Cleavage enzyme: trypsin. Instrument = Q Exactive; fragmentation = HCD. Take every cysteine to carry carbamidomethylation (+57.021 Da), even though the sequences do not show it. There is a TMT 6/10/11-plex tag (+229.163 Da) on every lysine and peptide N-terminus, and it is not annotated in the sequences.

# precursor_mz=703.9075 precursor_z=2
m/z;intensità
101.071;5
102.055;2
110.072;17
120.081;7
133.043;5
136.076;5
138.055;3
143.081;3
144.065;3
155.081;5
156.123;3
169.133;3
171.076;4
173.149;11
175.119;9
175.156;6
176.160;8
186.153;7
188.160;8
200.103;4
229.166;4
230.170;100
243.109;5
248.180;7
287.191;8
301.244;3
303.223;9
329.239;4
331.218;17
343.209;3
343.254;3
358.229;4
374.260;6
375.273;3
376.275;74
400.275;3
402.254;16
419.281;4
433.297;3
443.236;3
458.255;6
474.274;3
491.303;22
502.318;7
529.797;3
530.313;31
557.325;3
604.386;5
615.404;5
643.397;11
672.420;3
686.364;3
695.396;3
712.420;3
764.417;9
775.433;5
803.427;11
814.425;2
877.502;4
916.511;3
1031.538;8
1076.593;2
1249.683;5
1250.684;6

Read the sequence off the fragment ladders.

Given a precursor m/z of 703.9075 and a charge of 2+, the neutral mass equals 1405.800 Da.

From a start of water plus a proton (19.018), the y ions read from the C-terminal end:
y1 376.275: +357.257 = K(+229.16)
y2 491.303: +115.028 = D
y3 604.386: +113.083 = L/I
y4 764.417: +160.031 = C(+57.02)
y5 877.502: +113.085 = L/I
y7 1076.593: +199.091 = possibly A + Q (order not shown)
Remaining mass between the last y ion and MH+: 330.21 = T with the terminal +229.16

b series | from N-terminus | start H+ (1.007):
b1 331.218: +330.211 = T with the terminal +229.16
b2 402.254: +71.036 = A
b3 530.313: +128.059 = Q
b4 643.397: +113.084 = L/I
b5 803.427: +160.030 = C(+57.02)
b6 916.511: +113.084 = L/I
b7 1031.538: +115.027 = D
Remaining mass between the last b ion and MH+ - H2O: 357.26 = K(+229.16)

Match: TAQICIDK, calculated mass 1405.800 Da. Caveat: nothing in these steps tells L from I.

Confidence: 0.99
Fragment ions:
  230.17 whole tag
  376.28 y1
  530.31 b3
  491.30 y2
  331.22 b1
  402.25 b2
  803.43 b5
  643.40 b4
  764.42 y4
  303.22 a1
  1031.54 b7
  502.32 a3
  374.26 a2
  615.40 a4
  604.39 y3
  133.04 immonium C(cam)
  775.43 a5
  101.07 immonium Q
  877.50 y5
  200.10 internal AQ
  916.51 b6
  529.80 y7-H2O 2+
  695.40 precursor-NH3 2+
  474.27 y2-NH3
  1076.59 y7